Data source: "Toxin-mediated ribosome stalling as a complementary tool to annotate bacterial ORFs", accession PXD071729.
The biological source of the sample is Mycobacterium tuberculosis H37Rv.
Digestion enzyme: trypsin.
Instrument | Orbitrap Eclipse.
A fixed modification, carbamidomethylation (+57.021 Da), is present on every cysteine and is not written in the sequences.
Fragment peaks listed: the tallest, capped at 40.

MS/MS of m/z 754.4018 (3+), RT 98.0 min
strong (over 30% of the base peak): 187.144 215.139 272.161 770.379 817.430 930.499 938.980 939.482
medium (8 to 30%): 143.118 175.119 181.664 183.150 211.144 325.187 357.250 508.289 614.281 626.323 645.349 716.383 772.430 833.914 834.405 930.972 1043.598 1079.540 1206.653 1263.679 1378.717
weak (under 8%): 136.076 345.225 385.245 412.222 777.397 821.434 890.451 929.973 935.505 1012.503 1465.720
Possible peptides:
#1 TIGIPLNSSDGYLLTAHYAVR: very strong, 99%
Formula: C102H161N27O31
Calculated mass: 2260.1852 Da
Error: -0.7 ppm
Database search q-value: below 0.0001
Taxon: Mycobacterium tuberculosis
Assigned peaks:
ion	m/z
y1 +R	175.119
y3 +AV	345.225
y4 +Y	508.289
y5 +H	645.349
y6 +A	716.383
y7 +T	817.430
y8 +L	930.499
y9 +L	1043.598
y10 +Y	1206.653
y11 +G	1263.679
y12 +D	1378.717
y13 +S	1465.720
y15++ +NS	833.914
y16++ +L	890.451
y17++ +P	938.980
b2 +TI	215.139
b3 +G	272.161
b4 +I	385.245
y17-H2O++	929.973
a2	187.144
a4	357.250
internal-IP-CO	183.150
internal-IP	211.144
internal-PLN	325.187
internal-PLNS	412.222
internal-PLNSSD	614.281
immonium Y	136.076
y17++ 13C	939.482